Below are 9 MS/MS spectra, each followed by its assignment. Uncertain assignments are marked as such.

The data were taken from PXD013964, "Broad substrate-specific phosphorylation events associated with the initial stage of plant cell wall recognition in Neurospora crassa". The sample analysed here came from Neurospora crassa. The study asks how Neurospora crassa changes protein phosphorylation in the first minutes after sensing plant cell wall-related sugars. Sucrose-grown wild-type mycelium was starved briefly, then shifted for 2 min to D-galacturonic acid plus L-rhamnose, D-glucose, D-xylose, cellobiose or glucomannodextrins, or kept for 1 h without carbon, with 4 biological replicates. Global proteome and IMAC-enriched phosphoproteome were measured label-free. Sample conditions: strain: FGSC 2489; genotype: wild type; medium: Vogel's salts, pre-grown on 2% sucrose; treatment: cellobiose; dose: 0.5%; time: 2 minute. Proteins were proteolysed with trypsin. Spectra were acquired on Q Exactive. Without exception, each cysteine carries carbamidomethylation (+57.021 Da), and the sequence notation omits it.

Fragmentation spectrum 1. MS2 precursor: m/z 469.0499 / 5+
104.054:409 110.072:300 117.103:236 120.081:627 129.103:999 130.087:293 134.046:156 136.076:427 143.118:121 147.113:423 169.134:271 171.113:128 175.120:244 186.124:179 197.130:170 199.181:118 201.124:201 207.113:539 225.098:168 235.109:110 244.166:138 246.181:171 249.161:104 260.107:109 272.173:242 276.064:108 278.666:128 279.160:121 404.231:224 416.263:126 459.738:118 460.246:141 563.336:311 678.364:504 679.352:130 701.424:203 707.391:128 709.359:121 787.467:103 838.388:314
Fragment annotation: 147.113 = y1 +K, 246.181 = y2 +V, 787.467 = y7, 404.231 = b4, 129.103 = y1-H2O, 130.087 = y1-NH3, 120.081 = b3-H2O^2, 110.072 = imm. H
ID: AGKFPTPVSHSDDLTGKLNEVK picked at isotope +1
Confidence in the match: 60%
Other contenders: none
Neutral mass: 2340.213 Da (M+1 peak)

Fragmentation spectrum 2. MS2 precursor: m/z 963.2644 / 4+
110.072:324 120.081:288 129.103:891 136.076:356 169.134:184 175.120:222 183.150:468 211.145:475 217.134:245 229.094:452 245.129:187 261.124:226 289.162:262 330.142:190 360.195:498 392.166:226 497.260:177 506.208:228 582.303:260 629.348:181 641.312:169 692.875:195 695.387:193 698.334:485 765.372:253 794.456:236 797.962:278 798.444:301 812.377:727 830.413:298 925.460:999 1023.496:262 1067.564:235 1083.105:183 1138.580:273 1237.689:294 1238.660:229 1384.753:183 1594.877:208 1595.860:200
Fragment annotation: 175.120 = y1 +R, 289.162 = y3 +GG, 360.195 = y4 +A, 497.260 = y5 +H, 641.312 = y7 +GS, 698.334 = y8 +G, 812.377 = y9 +N, 925.460 = y10 +L, 1138.580 = y12 +NV, 765.372 = y15^2 +PFM[Oxidation], 1595.860 = b30-H2O^2, 129.103 = a2, 183.150 = int(PL-CO), 211.145 = int(PL), 217.134 = int(PF-CO), 229.094 = int(NGG), 245.129 = int(PF), 261.124 = int(PY), 392.166 = int(PFM[Oxidation]), 506.208 = int(PFM[Oxidation]N), 582.303 = int(PLYAH), 695.387 = int(PLYAHI), 110.072 = imm. H, 120.081 = imm. F, 136.076 = imm. Y
ID: GVPLYAHISDLAGTKKPYVLPVPFM[Oxidation]NVLNGGSHAGGR picked at isotope +1
Confidence in the match: 90%
Other contenders: none
Molecular formula: C175H274N48O48S; Protein's organism: Neurospora crassa; Neutral mass: 3849.028 Da (M+1 peak)

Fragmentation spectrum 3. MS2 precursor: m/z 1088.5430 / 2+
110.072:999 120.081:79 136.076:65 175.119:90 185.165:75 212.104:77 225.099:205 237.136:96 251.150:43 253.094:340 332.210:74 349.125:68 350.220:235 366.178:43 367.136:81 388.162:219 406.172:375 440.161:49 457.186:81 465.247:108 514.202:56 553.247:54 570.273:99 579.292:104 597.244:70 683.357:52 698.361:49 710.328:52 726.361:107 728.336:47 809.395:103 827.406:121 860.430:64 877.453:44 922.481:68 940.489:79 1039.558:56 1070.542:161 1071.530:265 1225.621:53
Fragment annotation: 406.172 = y3 +HSY, 350.220 = b3 +VIH, 465.247 = b4 +D, 579.292 = b5 +N, 726.361 = b6 +F, 827.406 = b7 +T, 940.489 = b8 +I, 1039.558 = b9 +V, 1225.621 = b11 +EG, 388.162 = y3-H2O, 332.210 = b3-H2O, 809.395 = b7-H2O, 922.481 = b8-H2O, 877.453 = b16-NH3^2, 185.165 = a2, 698.361 = a6, 225.099 = int(HS), 237.136 = int(VH), 251.150 = int(IH), 253.094 = int(HD), 366.178 = int(IHD), 367.136 = int(HDN), 514.202 = int(HDNF), 110.072 = imm. H, 120.081 = imm. F, 136.076 = imm. Y
ID: VIHDNFTIVEGLMTTVHSY
Confidence in the match: 99%
Other contenders: none
Molecular formula: C98H150N24O30S; Protein's organism: Neurospora crassa; Neutral mass: 2175.071 Da; Termini: one end was not made by the enzyme

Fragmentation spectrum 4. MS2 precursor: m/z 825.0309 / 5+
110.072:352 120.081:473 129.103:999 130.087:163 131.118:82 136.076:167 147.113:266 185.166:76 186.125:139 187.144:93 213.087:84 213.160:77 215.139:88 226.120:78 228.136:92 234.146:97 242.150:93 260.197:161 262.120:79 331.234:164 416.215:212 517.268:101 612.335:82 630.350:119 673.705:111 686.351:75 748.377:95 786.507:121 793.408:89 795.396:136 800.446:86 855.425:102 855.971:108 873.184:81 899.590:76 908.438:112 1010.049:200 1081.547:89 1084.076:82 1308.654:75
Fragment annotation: 147.113 = y1 +K, 260.197 = y2 +L, 331.234 = y3 +A, 786.507 = y8, 899.590 = y9 +I, 800.446 = y16^2, 1010.049 = y20^2, 673.705 = y20^3, 416.215 = b4, 517.268 = b5 +T, 630.350 = b6 +L, 793.408 = b7 +Y, 908.438 = b8 +D, 129.103 = y1-H2O, 130.087 = y1-NH3, 855.971 = y17-NH3^2, 612.335 = b6-H2O, 1308.654 = b24-H2O^2, 186.125 = int(GK), 187.144 = int(TL-CO), 215.139 = int(TL), 228.136 = int(IN), 242.150 = int(AVA), 262.120 = int(NF), 110.072 = imm. H, 120.081 = imm. F, 136.076 = imm. Y
ID: TGKETLYDLEDKINFSVFPGHQGGPHNHTITALAVALK picked at isotope +2
Confidence in the match: 60%
Other contenders: TGKETLYDLEDKIN[Deamidated]FSVFPGHQGGPHNHTITALAVALK picked at isotope +1, probability 25%
Deamidation and a 13C precursor both add about 1 Da.
Protein's organism: Neurospora crassa; Neutral mass: 4120.118 Da (M+2 peak)

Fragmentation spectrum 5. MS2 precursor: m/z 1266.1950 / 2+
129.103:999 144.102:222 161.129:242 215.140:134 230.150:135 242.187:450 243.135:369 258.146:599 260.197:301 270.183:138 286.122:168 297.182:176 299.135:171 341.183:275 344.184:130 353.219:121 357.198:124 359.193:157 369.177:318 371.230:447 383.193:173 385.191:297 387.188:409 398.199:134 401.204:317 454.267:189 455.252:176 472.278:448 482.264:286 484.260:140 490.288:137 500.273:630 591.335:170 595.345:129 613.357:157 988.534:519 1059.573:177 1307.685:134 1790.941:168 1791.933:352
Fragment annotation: nothing assigned
ID: unassigned
Neutral mass: 2530.375 Da

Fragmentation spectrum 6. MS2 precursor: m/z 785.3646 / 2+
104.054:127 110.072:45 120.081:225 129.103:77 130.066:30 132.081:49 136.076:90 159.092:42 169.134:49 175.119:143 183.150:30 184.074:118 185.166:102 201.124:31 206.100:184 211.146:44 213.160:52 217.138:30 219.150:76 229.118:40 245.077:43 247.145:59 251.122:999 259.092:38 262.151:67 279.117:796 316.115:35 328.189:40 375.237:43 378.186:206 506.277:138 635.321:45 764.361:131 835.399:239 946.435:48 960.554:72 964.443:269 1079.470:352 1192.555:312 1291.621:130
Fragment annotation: nothing assigned
ID: not identified
Neutral mass: 1568.715 Da

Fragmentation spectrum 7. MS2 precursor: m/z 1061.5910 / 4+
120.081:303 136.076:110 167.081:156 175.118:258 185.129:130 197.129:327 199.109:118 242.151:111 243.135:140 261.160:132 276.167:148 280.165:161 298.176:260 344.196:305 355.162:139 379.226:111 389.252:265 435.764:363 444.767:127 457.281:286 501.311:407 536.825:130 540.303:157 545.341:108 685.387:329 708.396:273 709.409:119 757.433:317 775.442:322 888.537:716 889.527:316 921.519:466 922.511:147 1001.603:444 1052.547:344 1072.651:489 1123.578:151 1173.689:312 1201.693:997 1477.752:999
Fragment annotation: 175.118 = y1 +R, 276.167 = y2 +T, 389.252 = y3 +L, 545.341 = y5 +GV, 708.396 = y6 +Y, 921.519 = y9 +GGV, 1052.547 = y10 +M, 1123.578 = y11 +A, 1477.752 = y14 +PEQ, 775.442 = b7, 888.537 = b8 +L, 444.767 = b8^2, 1001.603 = b9 +L, 501.311 = b9^2, 1072.651 = b10 +A, 536.825 = b10^2, 1201.693 = b11 +E, 120.081 = b2-NH3^2, 757.433 = b7-H2O, 379.226 = b7-H2O^2, 435.764 = b8-H2O^2, 185.129 = int(LA), 197.129 = int(PV), 242.151 = int(IQ), 243.135 = int(LE), 261.160 = int(FL), 280.165 = int(PSL-H2O), 298.176 = int(PSL), 344.196 = int(PVF), 355.162 = int(PEQ), 457.281 = int(PVFL), 540.303 = int(PSLLE), 685.387 = int(PVFLVE), 136.076 = imm. Y
ID: RVLYAATLLAEPSLLEPVFLVEIQVPEQAMGGVYGVLTR picked at isotope +1
Confidence in the match: 90%
Other contenders: none
Molecular formula: C196H317N47O55S; Protein's organism: Neurospora crassa; Neutral mass: 4242.335 Da (M+1 peak)

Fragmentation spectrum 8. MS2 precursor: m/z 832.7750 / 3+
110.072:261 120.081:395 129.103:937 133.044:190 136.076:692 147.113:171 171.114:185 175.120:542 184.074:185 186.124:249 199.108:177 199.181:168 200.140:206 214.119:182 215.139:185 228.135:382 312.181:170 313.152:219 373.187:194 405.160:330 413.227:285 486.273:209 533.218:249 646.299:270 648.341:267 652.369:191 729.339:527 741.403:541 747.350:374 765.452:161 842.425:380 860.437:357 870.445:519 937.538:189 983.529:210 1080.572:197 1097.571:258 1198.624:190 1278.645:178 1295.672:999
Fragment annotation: 175.120 = y1 +R, 312.181 = y2 +H, 413.227 = y3 +T, 741.403 = y6 +SQI, 870.445 = y7 +E, 983.529 = y8 +L, 1097.571 = y9 +N, 1198.624 = y10 +T, 1295.672 = y11 +P, 648.341 = y11^2, 405.160 = b3 +CPF, 533.218 = b5 +GA, 646.299 = b6 +I, 747.350 = b7 +T, 860.437 = b8 +I, 1278.645 = y11-NH3, 729.339 = b7-H2O, 842.425 = b8-H2O, 133.044 = a1, 171.114 = int(PT-CO), 199.108 = int(PT), 200.140 = int(IN-CO), 215.139 = int(IT), 228.135 = int(IN), 313.152 = int(PTN), 373.187 = int(PFGA), 486.273 = int(PFGAI), 110.072 = imm. H, 120.081 = imm. F
ID: CPFGAITIINLPTNLESQITHR picked at isotope +1
Confidence in the match: 95%
Other contenders: none
Molecular formula: C110H179N31O33S; Protein's organism: Neurospora crassa; Neutral mass: 2495.303 Da (M+1 peak)

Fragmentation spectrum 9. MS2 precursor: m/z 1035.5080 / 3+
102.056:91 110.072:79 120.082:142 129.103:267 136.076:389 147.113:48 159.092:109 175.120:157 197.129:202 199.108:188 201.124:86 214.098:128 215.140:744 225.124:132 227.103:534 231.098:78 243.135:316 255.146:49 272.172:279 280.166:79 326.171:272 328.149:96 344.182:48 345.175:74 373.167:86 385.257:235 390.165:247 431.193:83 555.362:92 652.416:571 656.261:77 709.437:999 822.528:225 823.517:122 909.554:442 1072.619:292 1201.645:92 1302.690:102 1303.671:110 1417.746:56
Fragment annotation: 175.120 = y1 +R, 272.172 = y2 +P, 385.257 = y3 +L, 555.362 = y5 +GI, 652.416 = y6 +P, 709.437 = y7 +G, 822.528 = y8 +L, 909.554 = y9 +S, 1072.619 = y10 +Y, 1417.746 = y13 +DTE, 243.135 = b2 +EL, 344.182 = b3 +T, 255.146 = y2-NH3, 225.124 = b2-H2O, 326.171 = b3-H2O, 102.056 = a1, 215.140 = a2, 199.108 = int(TP), 201.124 = int(SL), 227.103 = int(PE), 231.098 = int(TE), 328.149 = int(TPE), 390.165 = int(PEY), 120.082 = imm. F, 136.076 = imm. Y
ID: ELTPEYYGFTEKDLDTEYSLGPGILPR picked at isotope +1
Confidence in the match: 99%
Other contenders: none
Molecular formula: C142H211N31O47; Protein's organism: Neurospora crassa; Neutral mass: 3103.502 Da (M+1 peak)